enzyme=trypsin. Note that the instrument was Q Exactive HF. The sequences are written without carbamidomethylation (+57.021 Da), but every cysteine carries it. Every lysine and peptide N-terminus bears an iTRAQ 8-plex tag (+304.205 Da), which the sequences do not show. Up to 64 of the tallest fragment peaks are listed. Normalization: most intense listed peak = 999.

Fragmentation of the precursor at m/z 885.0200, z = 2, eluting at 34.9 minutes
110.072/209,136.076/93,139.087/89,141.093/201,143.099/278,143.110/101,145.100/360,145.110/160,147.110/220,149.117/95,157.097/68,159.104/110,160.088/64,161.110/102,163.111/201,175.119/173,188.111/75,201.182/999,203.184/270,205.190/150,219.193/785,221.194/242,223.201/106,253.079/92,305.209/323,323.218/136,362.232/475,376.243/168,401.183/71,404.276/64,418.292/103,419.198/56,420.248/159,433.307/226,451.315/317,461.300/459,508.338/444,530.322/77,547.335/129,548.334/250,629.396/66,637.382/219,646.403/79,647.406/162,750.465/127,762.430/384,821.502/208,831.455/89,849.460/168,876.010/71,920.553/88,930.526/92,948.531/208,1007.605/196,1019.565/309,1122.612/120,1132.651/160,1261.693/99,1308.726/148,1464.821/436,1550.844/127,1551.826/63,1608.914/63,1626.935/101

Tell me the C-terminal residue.
The residue is lysine (K).

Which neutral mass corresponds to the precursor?
Neutral mass: 1768.025 Da; formula: (m/z − 1.00728) × 2.

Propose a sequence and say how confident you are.
GVSVDSVAIEGK
Confidence in the match: 0.99
Could also be: none close

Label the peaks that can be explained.
362.232: b1+; 433.307: a2+; 451.315: y1+; 461.300: b2+; 508.338: y2+; 530.322: b3-H2O+; 548.334: b3+; 629.396: b4-H2O+; 637.382: y3+; 647.406: b4+; 750.465: y4+; 762.430: b5+; 821.502: y5+; 831.455: b6-H2O+; 849.460: b6+; 876.010: prec-H2O++; 930.526: b7-H2O+; 948.531: b7+; 1007.605: y7+; 1019.565: b8+; 1132.651: b9+; 1261.693: b10+; 1308.726: y10+

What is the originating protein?
Hemocyanin subunit L1 (A0A059TGC6), residues 433 to 444; the same sequence is also encoded elsewhere (other genes: 1).

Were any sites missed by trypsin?
Zero missed sites.

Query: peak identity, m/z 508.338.
The annotation at m/z 508.338 is y2+, which stands for the last 2 residues (GK), charge 1+.